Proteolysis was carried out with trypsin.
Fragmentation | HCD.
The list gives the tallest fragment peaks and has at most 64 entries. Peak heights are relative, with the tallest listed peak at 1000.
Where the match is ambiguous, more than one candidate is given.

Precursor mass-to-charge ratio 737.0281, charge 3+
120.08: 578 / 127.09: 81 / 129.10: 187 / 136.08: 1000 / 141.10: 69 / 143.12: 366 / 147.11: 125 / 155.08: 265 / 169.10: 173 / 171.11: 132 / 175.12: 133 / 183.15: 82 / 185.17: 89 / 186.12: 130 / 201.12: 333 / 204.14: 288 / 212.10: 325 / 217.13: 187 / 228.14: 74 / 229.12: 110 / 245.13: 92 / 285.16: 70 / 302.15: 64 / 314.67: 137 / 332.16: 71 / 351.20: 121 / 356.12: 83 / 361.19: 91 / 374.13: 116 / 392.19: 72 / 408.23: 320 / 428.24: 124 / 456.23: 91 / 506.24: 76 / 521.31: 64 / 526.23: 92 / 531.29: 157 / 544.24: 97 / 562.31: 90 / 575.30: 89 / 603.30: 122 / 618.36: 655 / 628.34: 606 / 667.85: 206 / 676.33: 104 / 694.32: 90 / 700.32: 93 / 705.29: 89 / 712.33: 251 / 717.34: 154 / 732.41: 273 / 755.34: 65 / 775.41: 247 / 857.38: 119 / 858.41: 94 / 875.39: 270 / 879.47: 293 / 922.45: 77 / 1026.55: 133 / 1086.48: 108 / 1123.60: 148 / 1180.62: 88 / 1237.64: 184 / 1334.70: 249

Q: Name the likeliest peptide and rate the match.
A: GLGGSGDPAYPGGPFFNPLGFGK
Confidence: very high
Other contenders: none in contention

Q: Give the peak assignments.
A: 136.08: imm Y, 618.36: y6, 120.08: imm F, 143.12: a2, 212.10: NP internal, 408.23: y4, 879.47: y8, 204.14: y2, 732.41: y7, 875.39: b10, 155.08: PG internal, 712.33: b9, 1334.70: y13, 667.85: y13^2+, 129.10: y1-H2O, 217.13: PF-CO internal, 1237.64: y12, 169.10: PA internal, 1123.60: y10, 1026.55: y9, 171.11: b2, 186.12: y2-H2O, 147.11: y1, 603.30: PFFNP internal, 351.20: y3, 857.38: b10-H2O, 1086.48: b13, 544.24: b7, 245.13: PF internal, 526.23: b7-H2O, 456.23: PGGPF internal, 562.31: y10^2+, 694.32: b9-H2O, 1180.62: y11, 127.09: PG-CO internal, 506.24: PFFN internal, 228.14: b3, 332.16: PAY internal, 285.16: b4, 141.10: PA-CO internal, 521.31: y5, 302.15: GPF internal